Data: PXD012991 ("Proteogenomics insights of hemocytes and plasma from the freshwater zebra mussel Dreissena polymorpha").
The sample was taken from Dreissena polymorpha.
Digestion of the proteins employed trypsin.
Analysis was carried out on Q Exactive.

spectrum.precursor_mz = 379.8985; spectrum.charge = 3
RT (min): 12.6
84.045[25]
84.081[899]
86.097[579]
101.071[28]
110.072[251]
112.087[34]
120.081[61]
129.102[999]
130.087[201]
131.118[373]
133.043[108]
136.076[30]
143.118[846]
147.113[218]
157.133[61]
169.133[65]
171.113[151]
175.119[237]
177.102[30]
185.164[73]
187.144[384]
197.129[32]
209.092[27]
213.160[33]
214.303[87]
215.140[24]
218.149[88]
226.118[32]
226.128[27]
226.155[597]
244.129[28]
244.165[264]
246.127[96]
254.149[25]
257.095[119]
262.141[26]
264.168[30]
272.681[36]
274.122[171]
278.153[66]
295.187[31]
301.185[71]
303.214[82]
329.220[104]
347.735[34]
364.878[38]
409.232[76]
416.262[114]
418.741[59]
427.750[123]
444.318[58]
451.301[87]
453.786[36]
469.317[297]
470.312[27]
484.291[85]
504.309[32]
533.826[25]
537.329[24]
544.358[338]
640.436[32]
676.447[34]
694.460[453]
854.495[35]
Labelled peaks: {"84.081": "K-17 immonium", "86.097": "L/I immonium", "129.102": "y1-18", "130.087": "y1-17", "133.043": "C(cam) immonium", "143.118": "a2", "147.113": "y1", "171.113": "b2", "226.155": "y2-18", "244.165": "y2", "347.735": "y6^2", "427.750": "y7^2", "451.301": "y4-18", "469.317": "y4", "484.291": "y8^2", "533.826": "y9^2", "694.460": "y6", "854.495": "y7"}
Candidate peptides: {"AVLC(+57.02)PKPKPK": "99%"}
Monoisotopic mass: 1136.6740 Da
Error: -0.3 ppm
Backbone bonds with an ion: 7 of 9
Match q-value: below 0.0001
Species: Dreissena polymorpha
Stretches of unproven order: P5-K6, P7-K8